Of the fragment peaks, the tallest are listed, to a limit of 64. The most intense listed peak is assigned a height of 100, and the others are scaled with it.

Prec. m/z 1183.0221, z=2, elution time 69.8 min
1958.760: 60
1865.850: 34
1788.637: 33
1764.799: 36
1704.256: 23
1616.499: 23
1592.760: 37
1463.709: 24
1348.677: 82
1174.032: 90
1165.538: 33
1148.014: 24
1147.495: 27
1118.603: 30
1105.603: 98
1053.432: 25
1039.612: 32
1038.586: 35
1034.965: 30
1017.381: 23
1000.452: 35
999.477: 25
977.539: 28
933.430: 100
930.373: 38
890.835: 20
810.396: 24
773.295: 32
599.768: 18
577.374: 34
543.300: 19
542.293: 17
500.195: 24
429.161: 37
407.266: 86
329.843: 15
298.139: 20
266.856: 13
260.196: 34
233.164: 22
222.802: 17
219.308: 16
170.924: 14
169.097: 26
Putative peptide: APESDTGDEDQDQERDAVFLK
ID confidence: 0.99
Mods: none
Elemental formula: C97H149N27O42
Monoisotopic mass: 2364.0353 Da
Precursor error: -2.4 ppm
Matched intensity: 66%
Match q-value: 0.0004
Species: Mus musculus
Observed mass: 2364.030 Da
Marked peaks:
1958.760: 60 (b18)
1865.850: 34 (y16)
1788.637: 33 (unassigned)
1764.799: 36 (y15)
1704.256: 23 (unassigned)
1616.499: 23 (unassigned)
1592.760: 37 (y13)
1463.709: 24 (y12)
1348.677: 82 (y11)
1174.032: 90 (precursor-H2O(2+))
1165.538: 33 (unassigned)
1148.014: 24 (unassigned)
1147.495: 27 (y20(2+))
1118.603: 30 (unassigned)
1105.603: 98 (y9)
1053.432: 25 (b19(2+))
1039.612: 32 (unassigned)
1038.586: 35 (unassigned)
1034.965: 30 (unassigned)
1017.381: 23 (b10)
1000.452: 35 (unassigned)
999.477: 25 (unassigned)
977.539: 28 (y8)
933.430: 100 (y16(2+))
930.373: 38 (b17(2+))
890.835: 20 (unassigned)
810.396: 24 (unassigned)
773.295: 32 (b8)
599.768: 18 (unassigned)
577.374: 34 (y5)
543.300: 19 (unassigned)
542.293: 17 (unassigned)
500.195: 24 (b5)
429.161: 37 (internal PESD)
407.266: 86 (y3)
329.843: 15 (unassigned)
298.139: 20 (b3)
266.856: 13 (unassigned)
260.196: 34 (y2)
233.164: 22 (unassigned)
222.802: 17 (unassigned)
219.308: 16 (unassigned)
170.924: 14 (unassigned)
169.097: 26 (b2)

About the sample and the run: Derived from Mus musculus. Recorded for this sample: genotype: wild type. The protease used was trypsin. Spectra were acquired by HCD fragmentation; the instrument was Q Exactive Plus.